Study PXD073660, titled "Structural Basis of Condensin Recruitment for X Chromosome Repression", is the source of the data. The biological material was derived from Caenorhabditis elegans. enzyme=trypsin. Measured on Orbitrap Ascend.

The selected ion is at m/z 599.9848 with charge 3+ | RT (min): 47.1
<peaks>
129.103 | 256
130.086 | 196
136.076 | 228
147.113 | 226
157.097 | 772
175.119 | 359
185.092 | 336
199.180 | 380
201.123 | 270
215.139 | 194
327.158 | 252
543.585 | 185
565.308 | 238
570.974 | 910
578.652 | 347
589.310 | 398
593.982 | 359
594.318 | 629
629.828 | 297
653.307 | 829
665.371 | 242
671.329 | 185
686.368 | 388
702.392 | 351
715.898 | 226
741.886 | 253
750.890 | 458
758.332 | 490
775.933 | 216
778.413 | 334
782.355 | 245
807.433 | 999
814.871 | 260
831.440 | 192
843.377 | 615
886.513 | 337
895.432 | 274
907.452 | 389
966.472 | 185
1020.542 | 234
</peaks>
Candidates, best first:
#1 SPLEIHTIEDM[Oxidation]IK[Carbamidomethyl]AK, probability 50%
#2 SPLEIHTIED[Carbamidomethyl]M[Oxidation]IKAK, probability 20%
#3 anything else, probability 30%
Same sequence; the site is what is uncertain.
Neutral mass: 1796.933 Da
Peak labels for the leading candidate: 129.103 is y1-H2O+, 130.086 is y1-NH3+, 147.113 is y1+, 157.097 is a2+, 185.092 is b2+, 201.123 is y2-NH3+, 215.139 is int(TI), 570.974 is y14+++, 578.652 is p-CH4SO+++, 593.982 is p-H2O+++, 594.318 is p-H2O+++ iso1, 629.828 is y10++, 686.368 is y11++, 741.886 is y12-H2O++, 750.890 is y12++, 778.413 is b7+, 807.433 is y13++, 907.452 is y7+, 1020.542 is b9+